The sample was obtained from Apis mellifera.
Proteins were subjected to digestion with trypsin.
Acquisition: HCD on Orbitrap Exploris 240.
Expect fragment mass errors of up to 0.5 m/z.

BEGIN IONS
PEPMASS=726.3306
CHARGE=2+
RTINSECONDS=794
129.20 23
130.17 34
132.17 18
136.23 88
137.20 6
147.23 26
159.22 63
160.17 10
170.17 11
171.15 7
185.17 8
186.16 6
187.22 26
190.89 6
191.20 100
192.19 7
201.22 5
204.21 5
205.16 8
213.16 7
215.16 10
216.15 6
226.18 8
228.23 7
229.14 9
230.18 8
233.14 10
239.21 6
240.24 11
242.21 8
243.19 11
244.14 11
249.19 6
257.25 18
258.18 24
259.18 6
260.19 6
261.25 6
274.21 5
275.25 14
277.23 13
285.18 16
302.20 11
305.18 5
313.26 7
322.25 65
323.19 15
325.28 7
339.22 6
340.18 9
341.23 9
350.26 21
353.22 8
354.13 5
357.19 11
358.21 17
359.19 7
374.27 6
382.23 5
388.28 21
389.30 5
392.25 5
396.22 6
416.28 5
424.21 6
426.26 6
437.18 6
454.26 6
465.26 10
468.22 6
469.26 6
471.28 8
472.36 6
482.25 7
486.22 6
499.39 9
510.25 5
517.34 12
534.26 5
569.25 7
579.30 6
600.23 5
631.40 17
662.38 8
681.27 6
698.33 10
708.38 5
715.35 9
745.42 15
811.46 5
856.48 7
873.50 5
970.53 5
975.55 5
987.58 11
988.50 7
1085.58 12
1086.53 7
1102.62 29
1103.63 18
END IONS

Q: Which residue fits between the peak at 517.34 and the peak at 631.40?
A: The observed gap, 114.06, agrees with the residue mass of asparagine (N), 114.04.

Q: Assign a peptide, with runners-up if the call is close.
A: YWDNQNNELQK
Match confidence: 99%

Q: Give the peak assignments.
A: 147.23 y1 +K, 275.25 y2 +Q, 388.28 y3 +L, 517.34 y4 +E, 631.40 y5 +N, 745.42 y6 +N, 873.50 y7 +Q, 987.58 y8 +N, 1102.62 y9 +D, 350.26 b2 +YW, 465.26 b3 +D, 579.30 b4 +N, 129.20 y1-H2O, 130.17 y1-NH3, 257.25 y2-H2O, 258.18 y2-NH3, 499.39 y4-H2O, 856.48 y7-NH3, 970.53 y8-NH3, 1085.58 y9-NH3, 322.25 a2, 159.22 imm. W, 389.30 y3 M+1, 988.50 y8 M+1, 1086.53 y9-NH3 M+1, 1103.63 y9 M+1

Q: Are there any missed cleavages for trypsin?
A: Count: 0.

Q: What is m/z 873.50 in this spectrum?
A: The ion y7 gives the peak at m/z 873.50; it corresponds to the last 7 residues (QNNELQK), charge 1+.